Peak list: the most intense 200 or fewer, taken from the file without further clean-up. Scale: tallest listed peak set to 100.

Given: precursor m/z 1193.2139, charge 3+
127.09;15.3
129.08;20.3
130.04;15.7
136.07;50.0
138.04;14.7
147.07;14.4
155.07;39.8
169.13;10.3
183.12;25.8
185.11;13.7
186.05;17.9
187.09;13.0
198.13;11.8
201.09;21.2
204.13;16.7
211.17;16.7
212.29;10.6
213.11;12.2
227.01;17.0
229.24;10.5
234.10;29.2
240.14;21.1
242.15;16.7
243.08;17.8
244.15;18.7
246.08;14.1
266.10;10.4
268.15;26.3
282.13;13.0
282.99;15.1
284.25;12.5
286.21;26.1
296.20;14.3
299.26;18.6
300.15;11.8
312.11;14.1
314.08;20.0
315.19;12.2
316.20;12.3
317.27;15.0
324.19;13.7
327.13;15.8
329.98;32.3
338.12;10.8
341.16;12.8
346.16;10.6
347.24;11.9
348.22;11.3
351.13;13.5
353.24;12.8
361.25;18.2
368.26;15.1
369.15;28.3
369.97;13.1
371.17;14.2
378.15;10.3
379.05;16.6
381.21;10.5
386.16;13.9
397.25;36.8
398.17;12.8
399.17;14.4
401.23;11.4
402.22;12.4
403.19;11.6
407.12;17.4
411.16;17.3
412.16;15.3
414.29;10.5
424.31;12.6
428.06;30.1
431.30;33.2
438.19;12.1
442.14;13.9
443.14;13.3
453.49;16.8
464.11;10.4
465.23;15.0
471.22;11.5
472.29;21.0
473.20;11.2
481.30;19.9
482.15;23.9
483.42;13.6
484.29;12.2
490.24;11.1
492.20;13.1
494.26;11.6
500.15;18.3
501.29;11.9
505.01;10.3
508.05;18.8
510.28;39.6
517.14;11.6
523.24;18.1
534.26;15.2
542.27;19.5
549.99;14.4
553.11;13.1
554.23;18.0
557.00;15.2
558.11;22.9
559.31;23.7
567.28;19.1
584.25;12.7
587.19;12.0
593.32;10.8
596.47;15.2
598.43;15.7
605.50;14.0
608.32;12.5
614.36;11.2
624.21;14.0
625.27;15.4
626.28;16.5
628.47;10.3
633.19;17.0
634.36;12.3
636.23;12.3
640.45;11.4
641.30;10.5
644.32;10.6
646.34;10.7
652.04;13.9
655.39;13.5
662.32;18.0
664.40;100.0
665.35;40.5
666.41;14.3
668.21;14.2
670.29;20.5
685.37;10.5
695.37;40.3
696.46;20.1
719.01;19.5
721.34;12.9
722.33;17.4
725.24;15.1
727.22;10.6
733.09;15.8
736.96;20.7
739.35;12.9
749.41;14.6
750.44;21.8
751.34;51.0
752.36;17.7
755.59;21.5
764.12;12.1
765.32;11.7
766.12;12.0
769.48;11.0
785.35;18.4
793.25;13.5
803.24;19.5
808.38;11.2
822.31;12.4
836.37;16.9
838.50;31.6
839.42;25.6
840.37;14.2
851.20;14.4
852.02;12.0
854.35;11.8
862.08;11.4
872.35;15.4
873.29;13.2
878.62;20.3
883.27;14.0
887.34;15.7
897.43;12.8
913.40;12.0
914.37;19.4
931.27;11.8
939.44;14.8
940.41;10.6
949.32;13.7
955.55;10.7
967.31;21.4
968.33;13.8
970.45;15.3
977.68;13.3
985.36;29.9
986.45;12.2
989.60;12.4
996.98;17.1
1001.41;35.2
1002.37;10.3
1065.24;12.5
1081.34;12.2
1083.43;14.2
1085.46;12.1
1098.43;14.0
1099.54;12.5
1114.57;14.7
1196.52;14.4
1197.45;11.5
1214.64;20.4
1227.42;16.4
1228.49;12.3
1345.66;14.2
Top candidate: LDDQS(+79.97)EDEALELEGPLIMPGSGSIYSSPGLYSK
Estimated confidence: moderate
Alternative assignments: LDDQSEDEALELEGPLIMPGS(+79.97)GSIYSSPGLYSK (very weak); LDDQSEDEALELEGPLIMPGSGS(+79.97)IYSSPGLYSK (very weak)
Too few site-determining ions to place the modification firmly.
From protein: Fermitin family homolog 2 (Fermt2, Q8CIB5) | Species: Mus musculus | Observed mass: 3576.620 Da
Matched peaks (top candidate):
y6: 664.40
y7: 751.34
immonium Y: 136.07
y6+i: 665.35
y4: 510.28
y3: 397.25
y9: 1001.41
y8: 838.50
b9-H3PO4: 985.36
y2: 234.10
a2: 201.09
b6-H3PO4: 670.29
b8-H3PO4: 914.37
y5: 567.28
y7+i: 752.36
y10: 1114.57
b10: 1196.52
y1: 147.07
b9: 1083.43
y13: 1345.66
b7: 883.27
b10-H3PO4: 1098.43
y19²⁺: 977.68
y3+i: 398.17
b9-H3PO4+i: 986.45
b10+i: 1197.45
y9+i: 1002.37

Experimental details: The sample was taken from Mus musculus. Mass spectrometer used: Orbitrap Fusion Lumos. Low-resolution MS/MS; allow 0.5 m/z on fragment masses.